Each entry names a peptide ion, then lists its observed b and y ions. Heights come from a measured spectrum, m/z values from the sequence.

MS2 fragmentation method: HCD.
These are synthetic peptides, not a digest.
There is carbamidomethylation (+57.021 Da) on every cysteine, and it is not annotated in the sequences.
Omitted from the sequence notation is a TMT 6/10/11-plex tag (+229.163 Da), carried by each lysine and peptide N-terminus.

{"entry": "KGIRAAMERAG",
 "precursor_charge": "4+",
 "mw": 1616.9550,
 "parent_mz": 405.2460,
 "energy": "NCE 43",
 "ms2": [[147.076, 32, "y2"], [294.218, 24, "b1++"], [303.178, 75, "y3"], [305.216, 21, "b4+++"], [322.728, 100, "b2++"], [328.895, 5, "b5+++"], [352.574, 16, "b6+++"], [379.270, 57, "b3++"], [396.255, 12, "b7+++"], [431.222, 4, "y8++"], [432.220, 68, "y4"], [439.269, 33, "b8+++"], [487.764, 4, "y9++"], [528.358, 15, "b6++"], [563.261, 81, "y5"], [634.298, 61, "y6"], [658.400, 11, "b8++"], [705.335, 64, "y7"]]}

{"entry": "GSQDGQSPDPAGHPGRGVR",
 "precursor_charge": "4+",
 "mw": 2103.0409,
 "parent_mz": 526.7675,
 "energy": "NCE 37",
 "ms2": [[175.119, 8, "y1"], [287.192, 5, "b1"], [321.196, 4, "y6++"], [331.209, 2, "y3"], [335.190, 10, "y10+++"], [374.224, 12, "b2"], [389.725, 3, "y7++"], [418.236, 6, "y8++"], [453.754, 9, "y9++"], [502.282, 100, "b3"], [559.794, 3, "y11++"], [608.321, 6, "y12++"], [617.309, 20, "b4"], [641.384, 6, "y6"], [651.837, 3, "y13++"], [674.331, 11, "b5"], [802.389, 6, "b6"]]}

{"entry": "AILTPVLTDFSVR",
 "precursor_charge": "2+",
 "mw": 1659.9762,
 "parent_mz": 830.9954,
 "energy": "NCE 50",
 "ms2": [[175.119, 40, "y1"], [274.187, 6, "y2"], [301.207, 100, "b1"], [361.219, 5, "y3"], [414.291, 52, "b2"], [508.288, 30, "y4"], [527.375, 25, "b3"], [623.315, 2, "y5"], [628.423, 21, "b4"], [724.362, 1, "y6"], [824.544, 4, "b6"], [1033.568, 1, "y9"]]}

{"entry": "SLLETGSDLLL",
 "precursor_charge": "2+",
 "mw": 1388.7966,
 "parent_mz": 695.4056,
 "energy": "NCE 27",
 "ms2": [[132.102, 3, "y1"], [245.186, 37, "y2"], [358.270, 1, "y3"], [430.286, 4, "b2"], [543.370, 11, "b3"], [672.413, 46, "b4"], [773.461, 17, "b5"], [830.482, 6, "b6"], [917.514, 6, "b7"], [1032.541, 100, "b8"], [1145.625, 70, "b9"], [1258.709, 2, "b10"]]}

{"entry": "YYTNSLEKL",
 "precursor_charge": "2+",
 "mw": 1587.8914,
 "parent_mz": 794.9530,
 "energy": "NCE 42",
 "ms2": [[366.247, 6, "y4++"], [393.234, 100, "b1"], [489.360, 51, "y2"], [556.297, 39, "b2"], [618.402, 28, "y3"], [657.345, 21, "b3"], [731.486, 13, "y4"], [771.387, 33, "b4"], [818.518, 16, "y5"], [858.419, 36, "b5"], [932.561, 12, "y6"], [971.504, 12, "b6"], [1033.609, 14, "y7"], [1100.546, 18, "b7"], [1196.672, 11, "y8"]]}

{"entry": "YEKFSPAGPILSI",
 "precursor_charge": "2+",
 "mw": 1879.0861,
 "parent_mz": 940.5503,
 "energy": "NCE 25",
 "ms2": [[219.134, 1, "y2"], [332.218, 2, "y3"], [393.234, 2, "b1"], [522.276, 3, "b2"], [542.355, 6, "y5"], [599.376, 6, "y6"], [641.366, 7, "b7++"], [669.877, 11, "b8++"], [718.403, 3, "b9++"], [767.466, 10, "y8"], [774.945, 61, "b10++"], [831.487, 100, "b11++"], [854.498, 2, "y9"], [875.003, 45, "b12++"], [879.534, 1, "b3"], [1026.602, 3, "b4"], [1113.635, 7, "b5"], [1281.724, 4, "b7"], [1338.746, 2, "b8"]]}

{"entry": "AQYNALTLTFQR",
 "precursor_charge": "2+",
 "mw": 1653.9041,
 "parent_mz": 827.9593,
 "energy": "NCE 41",
 "ms2": [[175.119, 67, "y1"], [301.207, 100, "b1"], [303.178, 11, "y2"], [429.266, 75, "b2"], [450.246, 11, "y3"], [551.294, 12, "y4"], [592.329, 29, "b3"], [664.378, 11, "y5"], [706.372, 71, "b4"], [765.425, 11, "y6"], [777.409, 76, "b5"], [878.509, 8, "y7"], [890.493, 32, "b6"], [949.547, 10, "y8"], [991.541, 18, "b7"], [1063.589, 10, "y9"], [1104.625, 3, "b8"], [1205.673, 2, "b9"], [1226.653, 9, "y10"], [1354.711, 6, "y11"]]}

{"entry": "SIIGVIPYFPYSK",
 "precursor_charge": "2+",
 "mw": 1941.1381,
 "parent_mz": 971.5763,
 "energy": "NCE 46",
 "ms2": [[317.202, 85, "b1"], [376.276, 15, "y1"], [430.286, 60, "b2"], [463.308, 20, "y2"], [543.370, 33, "b3"], [600.392, 100, "b4"], [626.371, 7, "y3"], [699.460, 32, "b5"], [723.424, 30, "y4"], [812.544, 7, "b6"], [870.492, 5, "y5"], [1130.608, 2, "y7"]]}

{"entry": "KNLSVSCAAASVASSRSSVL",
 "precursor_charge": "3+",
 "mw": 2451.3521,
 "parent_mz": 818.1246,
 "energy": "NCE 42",
 "ms2": [[132.102, 3, "y1"], [231.170, 11, "y2"], [294.218, 14, "b1++"], [351.239, 30, "b2++"], [407.781, 45, "b3++"], [451.297, 100, "b4++"], [500.831, 36, "b5++"], [532.291, 4, "y11++"], [544.347, 39, "b6++"], [561.336, 6, "y5"], [587.428, 22, "b1"], [624.363, 44, "b7++"], [648.367, 5, "y6"], [659.881, 37, "b8++"], [695.400, 27, "b9++"], [701.471, 15, "b2"], [730.918, 7, "b10++"], [735.400, 11, "y7"], [774.434, 7, "b11++"], [806.437, 25, "y8"], [814.555, 8, "b3"], [901.587, 13, "b4"], [905.505, 10, "y9"], [992.537, 20, "y10"], [1000.656, 6, "b5"], [1063.574, 19, "y11"], [1087.688, 6, "b6"], [1134.611, 16, "y12"], [1205.648, 8, "y13"], [1365.679, 4, "y14"], [1452.711, 6, "y15"]]}

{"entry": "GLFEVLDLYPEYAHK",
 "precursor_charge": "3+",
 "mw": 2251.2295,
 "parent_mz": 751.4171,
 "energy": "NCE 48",
 "ms2": [[257.171, 13, "y2++"], [287.192, 21, "b1"], [292.690, 2, "y3++"], [376.276, 41, "y1"], [400.276, 36, "b2"], [513.335, 23, "y2"], [547.344, 37, "b3"], [584.372, 10, "y3"], [676.387, 100, "b4"], [775.455, 31, "b5"], [876.478, 1, "y5"], [888.539, 6, "b6"], [973.530, 3, "y6"], [1003.566, 32, "b7"]]}